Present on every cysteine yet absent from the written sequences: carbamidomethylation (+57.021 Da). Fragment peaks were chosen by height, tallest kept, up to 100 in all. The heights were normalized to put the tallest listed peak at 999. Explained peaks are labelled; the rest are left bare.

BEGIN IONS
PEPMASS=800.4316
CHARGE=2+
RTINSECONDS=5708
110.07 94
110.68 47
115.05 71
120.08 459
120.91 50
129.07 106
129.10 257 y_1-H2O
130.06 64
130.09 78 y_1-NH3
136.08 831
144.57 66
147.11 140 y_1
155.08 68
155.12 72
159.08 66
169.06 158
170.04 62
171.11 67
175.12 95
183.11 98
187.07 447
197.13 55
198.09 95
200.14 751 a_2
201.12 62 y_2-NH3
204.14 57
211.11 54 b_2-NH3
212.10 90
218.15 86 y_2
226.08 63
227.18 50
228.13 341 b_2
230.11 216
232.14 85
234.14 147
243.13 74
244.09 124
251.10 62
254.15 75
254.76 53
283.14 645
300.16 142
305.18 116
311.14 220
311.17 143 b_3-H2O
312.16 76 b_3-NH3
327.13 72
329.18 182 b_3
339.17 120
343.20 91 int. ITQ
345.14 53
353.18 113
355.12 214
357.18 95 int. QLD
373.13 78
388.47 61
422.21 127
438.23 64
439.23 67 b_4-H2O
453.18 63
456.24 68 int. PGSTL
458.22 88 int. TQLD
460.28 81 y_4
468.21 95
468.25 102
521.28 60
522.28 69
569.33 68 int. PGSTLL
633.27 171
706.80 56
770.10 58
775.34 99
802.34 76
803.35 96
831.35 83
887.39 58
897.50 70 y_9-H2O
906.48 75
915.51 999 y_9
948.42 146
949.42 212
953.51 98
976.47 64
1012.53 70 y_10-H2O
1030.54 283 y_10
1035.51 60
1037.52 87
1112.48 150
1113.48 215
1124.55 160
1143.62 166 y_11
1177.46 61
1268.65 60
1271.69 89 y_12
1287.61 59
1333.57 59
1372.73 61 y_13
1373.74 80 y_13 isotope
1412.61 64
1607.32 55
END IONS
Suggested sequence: NITQLDPGSTLLEAK
Match confidence: confident, 99%
Other contenders: -
PTMs: none
Molecular formula: C69H118N18O25
Calculated mass: 1598.8516 Da
Share of listed intensity explained: 34%
Backbone bonds with an ion: 8 of 14
Protein's organism: Dicentrarchus labrax
Precursor neutral mass: 1598.849 Da
Order not shown by the fragments: N1-I2, P7-L11, L12-E13
Another precursor seems to contribute: EGGELYFSDMYASK [z=2] - b_2 187.07, y_2 234.14, b_3 244.09, y_3 305.18, b_4 373.13, y_4 468.25, y_8 948.42

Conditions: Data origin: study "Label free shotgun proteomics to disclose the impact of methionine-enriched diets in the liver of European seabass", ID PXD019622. This one is from Dicentrarchus labrax. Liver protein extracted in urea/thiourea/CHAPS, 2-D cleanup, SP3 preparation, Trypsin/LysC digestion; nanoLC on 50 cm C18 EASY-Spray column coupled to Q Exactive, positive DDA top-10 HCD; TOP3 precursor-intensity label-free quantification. Recorded for this sample: material: liver; time: 85 days of feeding. Proteolysis was carried out with trypsin. Mass spectrometer used: Q Exactive.